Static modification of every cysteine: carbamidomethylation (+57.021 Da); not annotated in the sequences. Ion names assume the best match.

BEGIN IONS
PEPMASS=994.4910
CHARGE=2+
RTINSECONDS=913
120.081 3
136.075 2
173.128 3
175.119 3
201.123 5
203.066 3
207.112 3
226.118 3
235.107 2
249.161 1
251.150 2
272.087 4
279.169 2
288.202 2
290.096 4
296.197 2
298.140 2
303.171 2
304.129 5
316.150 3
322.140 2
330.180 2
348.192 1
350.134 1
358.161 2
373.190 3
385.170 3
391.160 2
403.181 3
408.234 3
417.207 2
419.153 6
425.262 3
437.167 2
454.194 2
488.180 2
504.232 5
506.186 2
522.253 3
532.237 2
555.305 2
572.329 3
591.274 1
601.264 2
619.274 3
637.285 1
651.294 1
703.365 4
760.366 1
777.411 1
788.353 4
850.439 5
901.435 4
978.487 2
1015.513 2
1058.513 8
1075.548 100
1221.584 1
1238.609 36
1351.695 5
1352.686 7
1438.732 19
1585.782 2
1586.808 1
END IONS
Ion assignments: 175.119 (y1 +R), 288.202 (y2 +L), 425.262 (y3 +H), 572.329 (y4 +F), 703.365 (y5 +M), 850.439 (y6 +F), 978.487 (y7 +Q), 1075.548 (y8 +P), 1238.609 (y9 +Y), 1351.695 (y10 +L), 1438.732 (y11 +S), 1585.782 (y12 +F), 201.123 (b2 +LS), 316.150 (b3 +D), 403.181 (b4 +S), 637.285 (b6 +FS), 408.234 (y3-NH3), 555.305 (y4-NH3), 1058.513 (y8-NH3), 1221.584 (y9-NH3), 298.140 (b3-H2O), 385.170 (b4-H2O), 532.237 (b5-H2O), 619.274 (b6-H2O), 173.128 (a2), 203.066 (internal SD), 207.112 (internal SF-CO), 226.118 (internal PQ), 235.107 (internal SF), 251.150 (internal HL), 272.087 (internal SDS-H2O), 290.096 (internal SDS), 304.129 (internal SFS-H2O), 322.140 (internal SFS), 330.180 (internal FSL-H2O), 348.192 (internal FSL), 350.134 (internal DSF), 437.167 (internal SDSF), 651.294 (internal PQFMF), 788.353 (internal PQFMFH), 120.081 (imm. F), 136.075 (imm. Y)
ID: LSDSFSLYPQFMFHLR (0.99)
PTMs: none; Formula: C94H134N22O24S; Theoretical neutral mass: 1986.9662 Da; Mass error: +0.6 ppm; Bonds covered: 14 of 15; Measured neutral mass: 1986.967 Da

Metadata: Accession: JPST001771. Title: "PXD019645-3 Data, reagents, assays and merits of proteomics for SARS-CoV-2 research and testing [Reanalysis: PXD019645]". Experimental condition: material: cells. Digest: trypsin. The spectra were recorded on Orbitrap Fusion Lumos.